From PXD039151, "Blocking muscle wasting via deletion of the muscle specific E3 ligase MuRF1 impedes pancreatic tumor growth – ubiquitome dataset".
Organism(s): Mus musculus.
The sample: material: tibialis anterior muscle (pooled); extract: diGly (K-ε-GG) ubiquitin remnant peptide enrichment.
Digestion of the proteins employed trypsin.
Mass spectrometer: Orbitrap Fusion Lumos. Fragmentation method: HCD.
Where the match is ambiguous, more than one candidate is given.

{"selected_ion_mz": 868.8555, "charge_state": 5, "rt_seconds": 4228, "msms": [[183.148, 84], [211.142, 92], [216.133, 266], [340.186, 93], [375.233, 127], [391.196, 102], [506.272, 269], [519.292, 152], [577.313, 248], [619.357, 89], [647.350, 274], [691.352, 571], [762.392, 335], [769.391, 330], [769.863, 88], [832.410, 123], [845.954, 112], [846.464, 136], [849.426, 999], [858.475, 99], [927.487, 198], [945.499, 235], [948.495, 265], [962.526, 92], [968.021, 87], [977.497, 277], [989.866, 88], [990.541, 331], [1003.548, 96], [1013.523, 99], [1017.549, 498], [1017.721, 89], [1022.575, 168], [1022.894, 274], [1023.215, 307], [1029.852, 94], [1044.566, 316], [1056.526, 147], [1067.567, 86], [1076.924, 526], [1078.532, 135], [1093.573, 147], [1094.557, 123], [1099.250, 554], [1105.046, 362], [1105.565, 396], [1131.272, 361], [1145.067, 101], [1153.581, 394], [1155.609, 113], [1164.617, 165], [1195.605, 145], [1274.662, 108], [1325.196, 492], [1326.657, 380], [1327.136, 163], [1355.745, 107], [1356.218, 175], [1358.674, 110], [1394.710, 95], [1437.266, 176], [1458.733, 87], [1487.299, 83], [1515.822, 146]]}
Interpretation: FGVSKPLESVPIVAEHPFVPPSAPTRPEVYYVSANAMSIR picked at isotope +1 - 0.90
Modifications: none; Calculated monoisotopic mass: 4338.2511 Da; Matched intensity: 67%; Backbone bonds with an ion: 19 of 39; Protein match: Titin (Ttn, A2ASS6); Residues: 30610-30649; Species: Mus musculus; Residues the ladder does not order: F1-S4, P6-E8, P11-H16, P17-F18, S22-A23, P24-Y30, S38-R40
What each peak is:
* 183.15 = int PL-CO
* 211.14 = int PL
* 216.13 = int SK
* 340.19 = int PLE
* 375.23 = y3+
* 391.20 = b4+
* 506.27 = y4+
* 519.29 = b5+
* 577.31 = y5+
* 619.36 = b12-NH3++
* 647.35 = int PIVAEH
* 691.35 = y6+
* 762.39 = y7+
* 769.39 = y21+++
* 832.41 = y8-NH3+
* 845.95 = b16++
* 846.46 = b16++ M+1
* 849.43 = y8+
* 858.48 = b8+
* 927.49 = b9-H2O+
* 945.50 = b9+
* 948.50 = y9+
* 968.02 = b18++
* 977.50 = y17++
* 1017.55 = b19++
* 1044.57 = b10+
* 1056.53 = y19++
* 1076.92 = b30+++
* 1099.25 = y30+++
* 1105.05 = y20++
* 1131.27 = b31+++
* 1145.07 = y21-NH3++
* 1153.58 = y21++
* 1325.20 = y24++